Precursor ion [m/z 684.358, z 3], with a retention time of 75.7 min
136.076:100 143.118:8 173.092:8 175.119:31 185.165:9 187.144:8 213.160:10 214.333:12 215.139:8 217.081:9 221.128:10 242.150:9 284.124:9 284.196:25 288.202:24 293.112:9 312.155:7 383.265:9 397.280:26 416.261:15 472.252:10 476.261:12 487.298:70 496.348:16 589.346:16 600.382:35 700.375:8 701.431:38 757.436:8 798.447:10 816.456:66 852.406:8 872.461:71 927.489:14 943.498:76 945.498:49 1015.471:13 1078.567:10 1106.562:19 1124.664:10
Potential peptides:
1. ATFRIPADAYEDTLAQLR - very high, 99%
Molecular formula: C91H143N25O29 | Calculated monoisotopic mass: 2050.0484 Da | Explained intensity: 81% | Bonds covered: 14 of 17 | Observed mass: 2050.052 Da | Order not shown by the fragments: A1-T2, F3-R4, P6-A7
Ions assigned:
136.076 100 immonium Y
143.118 8 unassigned
173.092 8 b2
175.119 31 y1
185.165 9 unassigned
187.144 8 int(TL-CO)
213.160 10 unassigned
214.333 12 unassigned
215.139 8 int(TL)
217.081 9 int(DT)
221.128 10 unassigned
242.150 9 int(QL)
284.124 9 int(PAD)
284.196 25 unassigned
288.202 24 y2
293.112 9 int(YE)
312.155 7 unassigned
383.265 9 unassigned
397.280 26 unassigned
416.261 15 y3
472.252 10 b9++
476.261 12 b4
487.298 70 y4
496.348 16 unassigned
589.346 16 b5
600.382 35 y5
700.375 8 unassigned
701.431 38 y6
757.436 8 b7
798.447 10 y7-H2O
816.456 66 y7
852.406 8 unassigned
872.461 71 b8
927.489 14 y8-H2O
943.498 76 b9
945.498 49 y8
1015.471 13 unassigned
1078.567 10 a10
1106.562 19 b10
1124.664 10 unassigned

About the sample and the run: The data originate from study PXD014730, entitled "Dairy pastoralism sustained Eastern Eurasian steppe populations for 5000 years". Sample conditions: organism: Homo sapiens (ancient); material: dental calculus; extract: demineralized, SP3 protein extraction. The protein sample was treated with trypsin for digestion. The spectra were recorded on Q Exactive.